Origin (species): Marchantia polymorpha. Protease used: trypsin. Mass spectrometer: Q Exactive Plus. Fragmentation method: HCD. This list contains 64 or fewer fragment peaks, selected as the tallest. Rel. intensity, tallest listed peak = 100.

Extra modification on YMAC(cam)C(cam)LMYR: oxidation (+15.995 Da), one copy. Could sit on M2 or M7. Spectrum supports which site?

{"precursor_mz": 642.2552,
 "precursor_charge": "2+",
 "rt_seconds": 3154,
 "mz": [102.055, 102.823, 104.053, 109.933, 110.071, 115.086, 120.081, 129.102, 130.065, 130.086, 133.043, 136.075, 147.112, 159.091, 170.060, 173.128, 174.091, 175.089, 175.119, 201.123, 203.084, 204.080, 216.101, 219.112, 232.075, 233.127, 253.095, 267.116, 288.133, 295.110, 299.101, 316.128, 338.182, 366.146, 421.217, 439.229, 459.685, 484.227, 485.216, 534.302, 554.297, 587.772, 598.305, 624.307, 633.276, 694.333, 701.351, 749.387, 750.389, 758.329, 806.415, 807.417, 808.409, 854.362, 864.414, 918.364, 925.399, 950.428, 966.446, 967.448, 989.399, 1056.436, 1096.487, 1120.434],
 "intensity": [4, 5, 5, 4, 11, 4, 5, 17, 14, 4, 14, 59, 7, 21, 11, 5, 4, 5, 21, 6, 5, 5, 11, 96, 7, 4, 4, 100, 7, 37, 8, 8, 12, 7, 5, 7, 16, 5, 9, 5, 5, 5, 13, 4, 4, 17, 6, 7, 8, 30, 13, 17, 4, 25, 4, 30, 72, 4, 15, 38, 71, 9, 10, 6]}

The peptide is YMAC(cam)C(cam)LM(ox)YR; the site is M7. The ion evidence from b2 at 295.110, y6 at 918.364 and y7 at 989.399 matches a modified M7 and not a modification on M2.

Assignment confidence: secure, 99%
Fragment matches: a2 (267.116); y7-CH4SO (925.399); y7 (989.399); imm(Y) (136.075); b2 (295.110); y6 (918.364); y5 (758.329); y6-CH4SO (854.362); y1 (175.119); y5-CH4SO (694.333); y6^2 (459.685); imm(C(cam)) (133.043); y4 (598.305); y2 (338.182); y3 (485.216); y8-CH4SO (1056.436); internal AC(cam) (232.075); b3 (366.146); y8 (1120.434); internal AC(cam)-CO (204.080); imm(M) (104.053); internal MA-CO (175.089); y4-CH4SO (534.302); internal MA (203.084); y3-CH4SO (421.217)